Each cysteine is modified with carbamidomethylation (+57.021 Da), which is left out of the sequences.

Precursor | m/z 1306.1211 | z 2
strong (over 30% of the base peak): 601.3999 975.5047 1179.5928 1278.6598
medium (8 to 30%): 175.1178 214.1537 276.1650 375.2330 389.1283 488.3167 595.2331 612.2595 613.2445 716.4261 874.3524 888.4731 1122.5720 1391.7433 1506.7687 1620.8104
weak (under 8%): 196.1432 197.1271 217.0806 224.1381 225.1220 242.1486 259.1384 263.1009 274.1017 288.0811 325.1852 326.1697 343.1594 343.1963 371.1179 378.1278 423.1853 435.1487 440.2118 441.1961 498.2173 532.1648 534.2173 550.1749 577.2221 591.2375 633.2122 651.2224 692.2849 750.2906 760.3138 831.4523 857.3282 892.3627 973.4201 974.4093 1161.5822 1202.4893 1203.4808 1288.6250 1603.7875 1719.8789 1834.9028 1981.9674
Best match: QLTN[Deamidated]GDFDVNDLVGFSGDDIIVTR [confident]
Chemical formula: C113H175N29O42
Theoretical neutral mass: 2610.2449 Da
Error: -6.6 ppm
Share of listed intensity explained: 87%
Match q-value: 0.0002
Source protein: Peptidase S9, prolyl oligopeptidase active site domain protein (Fjoh_0636, A5FM97)
Position in protein: 313-336
Taxon: Flavobacterium johnsoniae
Labelled peaks: 175.1178 (y1); 214.1537 (a2); 217.0806 (internal TN[Deamidated]); 224.1381 (b2-H2O); 225.1220 (b2-NH3); 242.1486 (b2); 259.1384 (y2-NH3); 263.1009 (internal DF); 274.1017 (internal TN[Deamidated]G); 276.1650 (y2); 288.0811 (internal N[Deamidated]GD); 325.1852 (b3-H2O); 326.1697 (b3-NH3); 343.1594 (internal NDL); 343.1963 (b3); 375.2330 (y3); 378.1278 (internal DFD); 389.1283 (internal TN[Deamidated]GD); 435.1487 (internal N[Deamidated]GDF); 440.2118 (b4-H2O); 441.1961 (b4-NH3); 488.3167 (y4); 498.2173 (b5-NH3); 601.3999 (y5); 612.2595 (b6-H2O); 613.2445 (b6-NH3); 716.4261 (y6); 760.3138 (b7-NH3); 831.4523 (y7); 874.3524 (b8-H2O); 888.4731 (y8); 892.3627 (b8); 973.4201 (b9-H2O); 974.4093 (b9-NH3); 975.5047 (y9); 1122.5720 (y10); 1161.5822 (y11-H2O); 1179.5928 (y11); 1202.4893 (b11-H2O); 1203.4808 (b11-NH3); 1278.6598 (y12); 1391.7433 (y13); 1506.7687 (y14); 1603.7875 (y15-NH3); 1620.8104 (y15); 1719.8789 (y16); 1834.9028 (y17); 1981.9674 (y18)

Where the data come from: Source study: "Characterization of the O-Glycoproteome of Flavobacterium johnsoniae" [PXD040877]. Source organism: Flavobacterium johnsoniae UW101. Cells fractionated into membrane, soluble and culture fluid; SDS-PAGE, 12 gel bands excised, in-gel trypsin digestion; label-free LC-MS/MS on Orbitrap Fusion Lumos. Sample details: strain: UW101; material: soluble fraction; extract: SDS-PAGE gel bands, trypsin digest. Cleavage enzyme: trypsin. MS instrument: Orbitrap Fusion Lumos.